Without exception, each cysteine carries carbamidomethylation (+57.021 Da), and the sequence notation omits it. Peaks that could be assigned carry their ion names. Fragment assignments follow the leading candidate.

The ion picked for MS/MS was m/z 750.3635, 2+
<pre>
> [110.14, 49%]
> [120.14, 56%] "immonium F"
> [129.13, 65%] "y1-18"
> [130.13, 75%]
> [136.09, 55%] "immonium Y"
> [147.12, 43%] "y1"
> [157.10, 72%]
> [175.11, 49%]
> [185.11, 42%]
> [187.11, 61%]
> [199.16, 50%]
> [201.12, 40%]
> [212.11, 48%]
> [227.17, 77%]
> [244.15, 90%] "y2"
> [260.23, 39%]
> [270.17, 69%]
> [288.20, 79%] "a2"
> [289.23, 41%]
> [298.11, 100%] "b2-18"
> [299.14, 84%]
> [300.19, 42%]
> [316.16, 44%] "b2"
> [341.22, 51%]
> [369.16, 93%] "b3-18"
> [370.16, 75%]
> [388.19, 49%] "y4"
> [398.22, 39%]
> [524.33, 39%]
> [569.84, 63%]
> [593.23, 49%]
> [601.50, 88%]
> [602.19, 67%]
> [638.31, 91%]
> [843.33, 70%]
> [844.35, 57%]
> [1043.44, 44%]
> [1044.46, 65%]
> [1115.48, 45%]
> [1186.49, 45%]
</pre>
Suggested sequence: EWAASISYGFGSPK (probable)
PTMs: none | Monoisotopic mass: 1498.7092 Da | Precursor mass error: +2.1 ppm | Intensity explained: 28% | Backbone bonds with an ion: 4 of 13 | From protein: Uncharacterized protein (SPN3US_0252, G5DEZ5) | Measured neutral mass: 1498.712 Da

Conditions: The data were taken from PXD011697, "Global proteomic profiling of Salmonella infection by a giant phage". The sample was obtained from Salmonella phage SPN3US. Sample details: material: cells; medium: M9CA medium with glucose. Digestion was done with trypsin. The instrument was Orbitrap Fusion Lumos. Fragment tolerance: 0.5 m/z.